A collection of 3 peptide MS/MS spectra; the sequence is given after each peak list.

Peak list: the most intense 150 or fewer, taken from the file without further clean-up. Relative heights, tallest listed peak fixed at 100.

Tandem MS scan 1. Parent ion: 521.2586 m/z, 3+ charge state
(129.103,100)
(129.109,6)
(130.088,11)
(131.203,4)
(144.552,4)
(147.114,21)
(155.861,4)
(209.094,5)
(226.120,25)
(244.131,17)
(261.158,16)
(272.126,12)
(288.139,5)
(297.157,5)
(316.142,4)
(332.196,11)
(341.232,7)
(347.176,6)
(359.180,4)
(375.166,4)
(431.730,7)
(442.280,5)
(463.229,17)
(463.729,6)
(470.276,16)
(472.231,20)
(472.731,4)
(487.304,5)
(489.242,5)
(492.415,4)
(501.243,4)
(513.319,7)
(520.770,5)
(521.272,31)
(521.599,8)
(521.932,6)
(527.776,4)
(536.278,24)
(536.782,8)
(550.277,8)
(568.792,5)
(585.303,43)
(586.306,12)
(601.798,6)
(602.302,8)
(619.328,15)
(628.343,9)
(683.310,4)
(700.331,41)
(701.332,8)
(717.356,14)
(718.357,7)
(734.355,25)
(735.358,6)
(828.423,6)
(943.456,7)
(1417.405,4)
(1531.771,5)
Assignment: RLAEDDKDGVMANK
Estimated confidence: 0.99
Lower-ranked matches: nothing close
Modifications: none; Monoisotopic mass: 1560.7566 Da; Protein match: ubiquitinyl hydrolase 1 (LOC113492721, A0A7E5VD15)
Matched peaks:
| m/z | ion |
|---|---|
| 129.103 | y1-H2O |
| 130.088 | y1-NH3 |
| 147.114 | y1 |
| 244.131 | y2-NH3 |
| 261.158 | y2 |
| 272.126 | DGV internal |
| 288.139 | GVM internal |
| 332.196 | y3 |
| 341.232 | b3 |
| 359.180 | GVMA internal |
| 431.730 | y8++ |
| 442.280 | a4 |
| 470.276 | b4 |
| 472.231 | b8++ |
| 472.731 | b8++ 13C |
| 489.242 | y9++ |
| 550.277 | b10++ |
| 585.303 | b5 |
| 586.306 | b5 13C |
| 602.302 | y6-NH3 |
| 619.328 | y6 |
| 683.310 | b6-NH3 |
| 700.331 | b6 |
| 701.332 | b6 13C |
| 734.355 | y7 |
| 735.358 | y7 13C |
| 828.423 | b7 |
| 943.456 | b8 |

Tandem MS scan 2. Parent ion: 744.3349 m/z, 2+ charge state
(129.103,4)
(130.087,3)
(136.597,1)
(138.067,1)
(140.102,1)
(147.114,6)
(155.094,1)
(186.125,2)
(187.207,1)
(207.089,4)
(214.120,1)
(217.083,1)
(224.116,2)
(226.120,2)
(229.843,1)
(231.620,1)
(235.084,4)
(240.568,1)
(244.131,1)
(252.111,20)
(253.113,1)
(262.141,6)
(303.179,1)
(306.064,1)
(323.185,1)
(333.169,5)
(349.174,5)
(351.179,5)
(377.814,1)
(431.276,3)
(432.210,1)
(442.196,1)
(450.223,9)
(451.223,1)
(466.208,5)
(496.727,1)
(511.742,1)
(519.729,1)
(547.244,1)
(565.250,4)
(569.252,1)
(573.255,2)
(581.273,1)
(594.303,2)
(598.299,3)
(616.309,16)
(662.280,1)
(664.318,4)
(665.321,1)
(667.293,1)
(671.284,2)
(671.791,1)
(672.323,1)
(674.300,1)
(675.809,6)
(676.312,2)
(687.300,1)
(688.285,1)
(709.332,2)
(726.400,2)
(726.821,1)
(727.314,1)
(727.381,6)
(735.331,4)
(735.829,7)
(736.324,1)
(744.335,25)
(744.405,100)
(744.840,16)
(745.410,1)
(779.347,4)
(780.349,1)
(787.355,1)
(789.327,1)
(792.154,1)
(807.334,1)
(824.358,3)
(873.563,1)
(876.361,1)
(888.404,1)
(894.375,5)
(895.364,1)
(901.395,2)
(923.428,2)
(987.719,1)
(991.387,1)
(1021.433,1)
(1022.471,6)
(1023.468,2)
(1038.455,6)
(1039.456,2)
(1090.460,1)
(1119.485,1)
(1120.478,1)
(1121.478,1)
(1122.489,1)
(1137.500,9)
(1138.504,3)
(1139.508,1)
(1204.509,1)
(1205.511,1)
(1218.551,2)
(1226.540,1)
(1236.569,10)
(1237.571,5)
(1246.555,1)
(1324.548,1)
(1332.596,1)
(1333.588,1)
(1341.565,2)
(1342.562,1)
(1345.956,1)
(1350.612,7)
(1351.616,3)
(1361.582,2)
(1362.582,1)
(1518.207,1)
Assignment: HNVDKDDVDTSDK
Estimated confidence: 0.99
Lower-ranked matches: nothing close
Modifications: none; Monoisotopic mass: 1486.6536 Da; Protein match: Ankyrin repeat domain-containing protein 17 isoform X1 (LOC113496677, A0A7E5VUF2)
Matched peaks:
| m/z | ion |
|---|---|
| 129.103 | y1-H2O |
| 130.087 | y1-NH3 |
| 147.114 | y1 |
| 186.125 | NV-CO internal |
| 214.120 | NV internal |
| 217.083 | DT internal |
| 224.116 | a2 |
| 235.084 | b2-NH3 |
| 244.131 | y2-H2O |
| 252.111 | b2 |
| 253.113 | b2 13C |
| 262.141 | y2 |
| 323.185 | a3 |
| 333.169 | b3-H2O |
| 349.174 | y3 |
| 351.179 | b3 |
| 432.210 | y4-H2O |
| 450.223 | y4 |
| 451.223 | y4 13C |
| 466.208 | b4 |
| 511.742 | y9++ |
| 519.729 | b9++ |
| 547.244 | y5-H2O |
| 565.250 | y5 |
| 569.252 | y10++ |
| 594.303 | b5 |
| 662.280 | b12-H2O++ |
| 664.318 | y6 |
| 665.321 | y6 13C |
| 667.293 | y12-NH3++ |
| 671.284 | b12++ |
| 671.791 | b12++ 13C |
| 675.809 | y12++ |
| 676.312 | y12++ 13C |
| 709.332 | b6 |
| 735.331 | prec-H2O++ |
| 735.829 | prec-NH3++ |
| 736.324 | prec-NH3++ 13C |
| 744.335 | prec++ |
| 744.840 | prec++ 13C |
| 779.347 | y7 |
| 780.349 | y7 13C |
| 807.334 | b7-NH3 |
| 824.358 | b7 |
| 876.361 | y8-H2O |
| 894.375 | y8 |
| 923.428 | b8 |
| 1021.433 | b9-NH3 |
| 1022.471 | y9 |
| 1023.468 | y9 13C |
| 1038.455 | b9 |
| 1039.456 | b9 13C |
| 1119.485 | y10-H2O |
| 1137.500 | y10 |
| 1138.504 | y10 13C |
| 1139.508 | y10 13C2 |
| 1218.551 | y11-H2O |
| 1226.540 | b11 |
| 1236.569 | y11 |
| 1237.571 | y11 13C |
| 1324.548 | b12-NH3 |
| 1332.596 | y12-H2O |
| 1333.588 | y12-NH3 |
| 1341.565 | b12 |
| 1342.562 | b12 13C |
| 1350.612 | y12 |
| 1351.616 | y12 13C |

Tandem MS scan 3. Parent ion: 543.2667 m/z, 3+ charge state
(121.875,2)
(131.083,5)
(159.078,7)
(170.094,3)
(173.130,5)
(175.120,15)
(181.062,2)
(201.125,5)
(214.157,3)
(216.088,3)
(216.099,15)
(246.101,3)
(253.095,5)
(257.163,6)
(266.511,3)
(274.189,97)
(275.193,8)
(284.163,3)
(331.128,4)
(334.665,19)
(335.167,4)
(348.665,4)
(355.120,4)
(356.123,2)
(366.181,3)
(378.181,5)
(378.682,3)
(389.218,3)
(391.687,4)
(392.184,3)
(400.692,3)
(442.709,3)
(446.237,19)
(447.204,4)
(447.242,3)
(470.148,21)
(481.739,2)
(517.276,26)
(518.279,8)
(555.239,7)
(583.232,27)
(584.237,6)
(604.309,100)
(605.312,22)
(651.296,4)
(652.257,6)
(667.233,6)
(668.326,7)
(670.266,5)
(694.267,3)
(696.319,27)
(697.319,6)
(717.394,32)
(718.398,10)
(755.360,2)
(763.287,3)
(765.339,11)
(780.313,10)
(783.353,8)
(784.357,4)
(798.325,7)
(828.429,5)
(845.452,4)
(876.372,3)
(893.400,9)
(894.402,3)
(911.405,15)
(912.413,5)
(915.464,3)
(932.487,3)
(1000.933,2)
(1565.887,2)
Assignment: GC(cam)HDLLSQLSAGDVR
Estimated confidence: 0.99
Lower-ranked matches: nothing close
Modifications: carbamidomethylation on C2; Monoisotopic mass: 1626.7784 Da; Protein match: EIF-2-alpha kinase activator GCN1 (LOC113504678, A0A7E5WRW0)
Matched peaks:
| m/z | ion |
|---|---|
| 131.083 | SA-CO internal |
| 159.078 | SA internal |
| 173.130 | LS-CO internal |
| 175.120 | y1 |
| 201.125 | LS internal |
| 216.099 | SQ internal |
| 253.095 | HD internal |
| 257.163 | y2-NH3 |
| 274.189 | y2 |
| 275.193 | y2 13C |
| 331.128 | SAGD internal |
| 348.665 | b6++ |
| 355.120 | b3 |
| 366.181 | HDL internal |
| 389.218 | y3 |
| 446.237 | y4 |
| 447.204 | b8-H2O++ |
| 447.242 | y4 13C |
| 470.148 | b4 |
| 517.276 | y5 |
| 518.279 | y5 13C |
| 555.239 | a5 |
| 583.232 | b5 |
| 584.237 | b5 13C |
| 604.309 | y6 |
| 605.312 | y6 13C |
| 668.326 | a6 |
| 696.319 | b6 |
| 697.319 | b6 13C |
| 717.394 | y7 |
| 718.398 | y7 13C |
| 755.360 | a7 |
| 765.339 | b7-H2O |
| 783.353 | b7 |
| 784.357 | b7 13C |
| 828.429 | y8-NH3 |
| 845.452 | y8 |
| 893.400 | b8-H2O |
| 894.402 | b8-H2O 13C |
| 911.405 | b8 |
| 912.413 | b8 13C |
| 915.464 | y9-NH3 |
| 932.487 | y9 |

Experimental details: The specimen is from Trichoplusia ni. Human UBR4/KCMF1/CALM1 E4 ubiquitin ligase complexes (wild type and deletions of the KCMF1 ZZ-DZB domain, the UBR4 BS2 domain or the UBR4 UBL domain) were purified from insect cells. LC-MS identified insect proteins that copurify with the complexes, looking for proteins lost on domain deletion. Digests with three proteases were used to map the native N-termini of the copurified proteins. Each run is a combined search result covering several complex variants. Sample details: strain: High Five cells; material: purified recombinant human UBR4/KCMF1/CALM1 complex with copurified insect proteins; extract: HisTrap affinity and size-exclusion purification. Digest: trypsin. Fragmentation by HCD; spectra measured on Orbitrap Exploris 480.